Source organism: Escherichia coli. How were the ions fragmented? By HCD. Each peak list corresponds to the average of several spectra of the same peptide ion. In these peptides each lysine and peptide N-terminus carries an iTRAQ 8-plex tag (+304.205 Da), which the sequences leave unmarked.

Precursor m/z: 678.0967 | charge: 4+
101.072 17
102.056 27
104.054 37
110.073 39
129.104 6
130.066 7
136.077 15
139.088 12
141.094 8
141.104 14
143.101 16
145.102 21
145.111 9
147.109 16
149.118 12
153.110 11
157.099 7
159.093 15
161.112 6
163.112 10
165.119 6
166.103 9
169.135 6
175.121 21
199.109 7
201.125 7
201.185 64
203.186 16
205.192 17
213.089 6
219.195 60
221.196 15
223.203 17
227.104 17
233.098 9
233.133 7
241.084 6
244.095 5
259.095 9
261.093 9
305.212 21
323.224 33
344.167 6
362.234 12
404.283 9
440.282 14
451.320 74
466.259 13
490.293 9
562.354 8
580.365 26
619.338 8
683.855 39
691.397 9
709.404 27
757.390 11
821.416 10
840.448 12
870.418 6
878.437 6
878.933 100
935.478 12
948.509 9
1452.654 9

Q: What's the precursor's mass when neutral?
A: M = (m/z − 1.00728) × 4 = 2708.358 Da.

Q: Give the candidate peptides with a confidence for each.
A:
* GQETLDRFDFQDLMEEK, probability 0.99

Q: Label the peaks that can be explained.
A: {"101.072": "Imm-Q", "102.056": "Imm-E", "104.054": "Imm-M", "305.212": "cleaved tag", "362.234": "b1+", "451.320": "y1+", "490.293": "b2+", "562.354": "y2-H2O+", "580.365": "y2+", "619.338": "b3+", "683.855": "b9++", "691.397": "y3-H2O+", "709.404": "y3+", "757.390": "b10++", "821.416": "b11++", "840.448": "y4+", "870.418": "b12-NH3++", "878.933": "b12++", "935.478": "b13++", "948.509": "b6+"}